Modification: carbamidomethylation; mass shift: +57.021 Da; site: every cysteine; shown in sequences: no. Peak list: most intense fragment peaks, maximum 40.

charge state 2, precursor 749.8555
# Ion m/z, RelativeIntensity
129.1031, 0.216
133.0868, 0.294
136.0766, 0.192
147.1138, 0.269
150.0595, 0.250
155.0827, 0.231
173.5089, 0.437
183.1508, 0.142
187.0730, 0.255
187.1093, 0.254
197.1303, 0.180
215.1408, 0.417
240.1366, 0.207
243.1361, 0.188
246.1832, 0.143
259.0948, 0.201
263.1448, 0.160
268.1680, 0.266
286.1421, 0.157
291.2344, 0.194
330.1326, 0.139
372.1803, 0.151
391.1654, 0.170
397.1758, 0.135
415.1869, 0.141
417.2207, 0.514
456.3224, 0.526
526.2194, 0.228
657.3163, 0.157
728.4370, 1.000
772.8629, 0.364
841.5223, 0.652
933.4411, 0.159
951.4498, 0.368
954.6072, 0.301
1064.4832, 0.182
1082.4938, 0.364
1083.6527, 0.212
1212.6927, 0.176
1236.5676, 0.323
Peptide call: EIELAEHEMPGLM [99%]
Mods: none; Molecular formula: C64H103N15O22S2; Share of listed intensity explained: 31%; Bonds covered: 6 of 12; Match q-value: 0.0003; From protein: Adenosylhomocysteinase (SAH1, P39954); Protein's organism: Saccharomyces cerevisiae; Measured neutral mass: 1497.696 Da; Peptide ends: one end was not made by the enzyme; Order not fixed by the main ion series: E1-I2, L4-E8, P10-G11
Labelled peaks: 150.0595 (y1); 263.1448 (y2); 417.2207 (y4); 243.1361 (b2); 372.1803 (b3); 951.4498 (b8); 1082.4938 (b9); 1236.5676 (b11); 933.4411 (b8-H2O); 1064.4832 (b9-H2O); 215.1408 (a2); 268.1680 (internal PGL)

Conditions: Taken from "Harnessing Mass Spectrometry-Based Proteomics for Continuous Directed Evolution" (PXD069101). Species of origin: Saccharomyces cerevisiae. Experimental condition: method: nano C18 LC, Orbitrap Fusion DDA, label-free. enzyme=trypsin. Fragmentation used: HCD.